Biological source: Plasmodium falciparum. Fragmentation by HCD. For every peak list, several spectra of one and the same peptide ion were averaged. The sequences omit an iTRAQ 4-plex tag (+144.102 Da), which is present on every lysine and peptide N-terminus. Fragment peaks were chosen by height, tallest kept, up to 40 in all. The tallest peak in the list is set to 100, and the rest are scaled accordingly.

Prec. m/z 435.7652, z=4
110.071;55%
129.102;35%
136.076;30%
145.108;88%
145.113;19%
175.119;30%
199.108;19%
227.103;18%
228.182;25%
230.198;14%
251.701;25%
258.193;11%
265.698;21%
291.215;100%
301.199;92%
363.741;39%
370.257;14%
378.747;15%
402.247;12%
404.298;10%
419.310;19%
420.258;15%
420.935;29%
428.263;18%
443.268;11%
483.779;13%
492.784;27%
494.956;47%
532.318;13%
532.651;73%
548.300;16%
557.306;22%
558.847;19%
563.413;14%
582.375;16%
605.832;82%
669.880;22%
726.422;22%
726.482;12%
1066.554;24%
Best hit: IKPEEEYKK, firm
Mods: only the fixed ones | Calculated monoisotopic mass: 1739.0316 Da | Share of listed intensity explained: 53% | Bonds covered: 8 of 8 | Order taken from the database: none
Assigned peaks:
| m/z | ion |
|---|---|
| 136.076 | imm Y |
| 145.108 | cleaved tag |
| 199.108 | int PE-CO |
| 227.103 | int PE |
| 230.198 | a1 |
| 258.193 | b1 |
| 265.698 | b2^2 |
| 291.215 | y1 |
| 363.741 | y3^2 |
| 370.257 | int KP |
| 378.747 | b4^2 |
| 428.263 | y4^2 |
| 443.268 | b5^2 |
| 483.779 | y5-H2O^2 |
| 492.784 | y5^2 |
| 494.956 | y8^3 |
| 548.300 | y6-H2O^2 |
| 557.306 | y6^2 |
| 563.413 | y2 |
| 605.832 | y7^2 |
| 726.482 | y3 |